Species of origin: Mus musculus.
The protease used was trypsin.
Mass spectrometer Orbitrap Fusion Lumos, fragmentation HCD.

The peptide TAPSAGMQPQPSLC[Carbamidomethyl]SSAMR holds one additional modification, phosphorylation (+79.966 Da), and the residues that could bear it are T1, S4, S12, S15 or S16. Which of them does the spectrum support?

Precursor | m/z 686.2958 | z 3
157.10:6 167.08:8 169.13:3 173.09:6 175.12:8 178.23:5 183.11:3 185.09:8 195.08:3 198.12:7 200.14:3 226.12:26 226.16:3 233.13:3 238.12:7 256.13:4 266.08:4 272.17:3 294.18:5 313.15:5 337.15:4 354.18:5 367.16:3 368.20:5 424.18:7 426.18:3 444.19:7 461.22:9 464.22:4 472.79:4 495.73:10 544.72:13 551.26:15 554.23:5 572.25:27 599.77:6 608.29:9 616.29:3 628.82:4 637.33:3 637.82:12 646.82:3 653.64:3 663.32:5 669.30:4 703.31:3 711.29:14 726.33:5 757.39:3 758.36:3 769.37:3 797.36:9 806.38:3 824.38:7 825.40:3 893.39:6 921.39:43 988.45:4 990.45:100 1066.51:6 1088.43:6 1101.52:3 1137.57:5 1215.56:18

S12 carries the modification: TAPSAGMQPQPS[Phospho]LC[Carbamidomethyl]SSAMR. Fits S12, not S15: y(5) at 551.26, y(6) at 711.29 and y(7) at 824.38. Localization to S12 is in line with y(5) at 551.26, y(6) at 711.29 and y(7) at 824.38; localization to S16 is not. Looking at y(9)++ at 544.72, b(11) at 1066.51 and y(9) at 1088.43, the match is with S12, not with S4.

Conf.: confident, 99%
Explained peaks: 157.10 (int. PS-CO) | 167.08 (int. PS-H2O) | 173.09 (b(2)) | 175.12 (y(1)) | 185.09 (int. PS) | 198.12 (int. QP-CO) | 226.12 (int. QP) | 238.12 (int. APS-H2O) | 256.13 (int. APS) | 313.15 (int. PSAG) | 354.18 (int. QPQ) | 444.19 (int. PSAGM) | 464.22 (y(4)) | 495.73 (y(9)-H3PO4++) | 544.72 (y(9)++) | 551.26 (y(5)) | 572.25 (int. PSAGMQ) | 608.29 (y(11)-H3PO4++) | 616.29 (b(7)) | 653.64 (precursor-H3PO4+++) | 711.29 (y(6)) | 726.33 (b(8)-H2O) | 806.38 (y(7)-H2O) | 824.38 (y(7)) | 893.39 (y(8)-H3PO4) | 990.45 (y(9)-H3PO4) | 1066.51 (b(11)) | 1088.43 (y(9)) | 1215.56 (y(11)-H3PO4)